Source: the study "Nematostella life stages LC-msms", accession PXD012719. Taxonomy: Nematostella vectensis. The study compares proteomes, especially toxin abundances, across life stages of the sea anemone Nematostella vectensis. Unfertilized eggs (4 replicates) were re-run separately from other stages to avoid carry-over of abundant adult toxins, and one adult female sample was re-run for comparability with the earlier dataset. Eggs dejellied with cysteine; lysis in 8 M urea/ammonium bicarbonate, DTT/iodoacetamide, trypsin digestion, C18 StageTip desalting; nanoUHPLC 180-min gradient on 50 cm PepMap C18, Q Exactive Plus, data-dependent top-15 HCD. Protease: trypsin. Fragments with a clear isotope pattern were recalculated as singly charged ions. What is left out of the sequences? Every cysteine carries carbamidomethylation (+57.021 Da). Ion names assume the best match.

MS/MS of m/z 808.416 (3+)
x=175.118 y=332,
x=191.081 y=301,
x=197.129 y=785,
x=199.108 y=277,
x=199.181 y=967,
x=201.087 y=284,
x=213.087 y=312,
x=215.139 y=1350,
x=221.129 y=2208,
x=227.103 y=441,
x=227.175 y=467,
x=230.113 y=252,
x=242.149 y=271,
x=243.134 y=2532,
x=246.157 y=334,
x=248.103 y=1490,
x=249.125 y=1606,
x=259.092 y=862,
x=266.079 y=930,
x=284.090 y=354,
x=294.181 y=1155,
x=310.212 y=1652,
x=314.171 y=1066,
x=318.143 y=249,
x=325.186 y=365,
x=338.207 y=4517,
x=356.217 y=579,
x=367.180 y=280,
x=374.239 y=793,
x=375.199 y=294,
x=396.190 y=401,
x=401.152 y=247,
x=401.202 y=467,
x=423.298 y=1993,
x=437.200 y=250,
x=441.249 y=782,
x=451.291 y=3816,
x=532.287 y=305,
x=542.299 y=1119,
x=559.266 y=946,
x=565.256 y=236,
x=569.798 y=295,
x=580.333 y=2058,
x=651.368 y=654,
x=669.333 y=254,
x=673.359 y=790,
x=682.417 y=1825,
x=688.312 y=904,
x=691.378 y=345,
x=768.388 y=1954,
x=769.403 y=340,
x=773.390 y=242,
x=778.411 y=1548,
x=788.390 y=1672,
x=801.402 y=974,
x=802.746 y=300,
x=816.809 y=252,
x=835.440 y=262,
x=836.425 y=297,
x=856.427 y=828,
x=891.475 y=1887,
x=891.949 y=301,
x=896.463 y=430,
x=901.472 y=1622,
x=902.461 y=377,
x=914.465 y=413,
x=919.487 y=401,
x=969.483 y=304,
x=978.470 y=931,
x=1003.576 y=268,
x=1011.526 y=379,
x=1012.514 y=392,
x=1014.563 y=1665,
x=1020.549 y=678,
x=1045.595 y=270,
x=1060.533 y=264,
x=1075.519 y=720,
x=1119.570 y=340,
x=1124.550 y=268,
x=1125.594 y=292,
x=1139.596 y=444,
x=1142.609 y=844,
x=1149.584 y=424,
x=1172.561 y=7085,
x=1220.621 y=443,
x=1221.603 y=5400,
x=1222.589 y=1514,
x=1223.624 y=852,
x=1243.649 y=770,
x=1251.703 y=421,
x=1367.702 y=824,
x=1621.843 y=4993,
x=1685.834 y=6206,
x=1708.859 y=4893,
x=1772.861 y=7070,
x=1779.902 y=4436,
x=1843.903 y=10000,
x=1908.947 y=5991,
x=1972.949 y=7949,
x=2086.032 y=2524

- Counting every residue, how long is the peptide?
  A total of 21 residues.

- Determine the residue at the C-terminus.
  K = lysine.

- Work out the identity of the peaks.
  {"y2 +FK": 294.181, "y3 +F": 441.249, "y3(2+)": 221.129, "y4 +T": 542.299, "y6 +PE": 768.388, "y9 +GYS": 1075.519, "y10 +P": 1172.561, "y14": 1685.834, "y15 +S": 1772.861, "y16 +A": 1843.903, "y17 +E": 1972.949, "y18 +I": 2086.032, "b3 +[-17.0265]-QLI": 338.207, "b4 +I": 451.291, "b5 +E": 580.333, "b6 +A": 651.368, "b10(2+)": 569.798, "y14-64": 1621.843, "y15-64": 1708.859, "y16-64": 1779.902, "y17-64": 1908.947, "y17-17(2+)": 978.470, "a2": 197.129, "a3": 310.212, "a4": 423.298, "precursor-17(3+)": 802.746, "internal PE-28": 199.108, "internal LI-28": 199.181, "internal EA": 201.087, "internal IE-28": 215.139, "internal PE": 227.103, "internal LI": 227.175, "internal IE": 243.134, "internal TF": 249.125, "internal IEA": 314.171, "internal PGY": 318.143, "internal IIE": 356.217, "internal TFF": 396.190, "internal IEAS": 401.202}

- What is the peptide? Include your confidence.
  [-17.0265]-QLIIEASPM[+15.9949]RLPGYSPETFFK
Conf.: near certain, 98%

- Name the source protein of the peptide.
  Vitellogenin (NEMVEDRAFT_v1g205229, A7S177), residues 1163 to 1183.

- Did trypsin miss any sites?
  1: after R10.